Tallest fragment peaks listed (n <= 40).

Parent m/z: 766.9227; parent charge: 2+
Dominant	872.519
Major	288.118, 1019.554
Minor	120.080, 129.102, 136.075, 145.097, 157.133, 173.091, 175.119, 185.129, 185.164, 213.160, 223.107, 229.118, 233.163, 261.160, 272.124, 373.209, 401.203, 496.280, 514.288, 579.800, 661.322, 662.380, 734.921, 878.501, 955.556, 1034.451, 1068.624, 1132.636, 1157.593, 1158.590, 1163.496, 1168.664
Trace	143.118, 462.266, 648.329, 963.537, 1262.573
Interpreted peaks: y1 +R at 175.119; y4 +TSV at 462.266; y6 +SL at 662.380; y8 +PL at 872.519; y9 +M[Oxidation] at 1019.554; y10 +L at 1132.636; b2 +TA at 173.091; b3 +D at 288.118; b4 +L at 401.203; b5 +L at 514.288; b6 +M[Oxidation] at 661.322; y9-CH4SO at 955.556; b5-H2O at 496.280; a2 at 145.097; a4 at 373.209; precursor-CH4SO++ at 734.921; internal DL at 229.118
Suggested sequence: TADLLM[Oxidation]PLSLTSVR (secure)
Calculated mass: 1531.8280 Da
Bond coverage: 8 of 13
Observed mass: 1531.831 Da
Residues whose order the peaks leave open: T1-A2, P7-L8, S9-L10, T11-V13

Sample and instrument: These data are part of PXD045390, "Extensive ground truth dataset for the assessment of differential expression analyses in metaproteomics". Enzyme used for proteolysis: trypsin. Instrument: Orbitrap Exploris 480, HCD.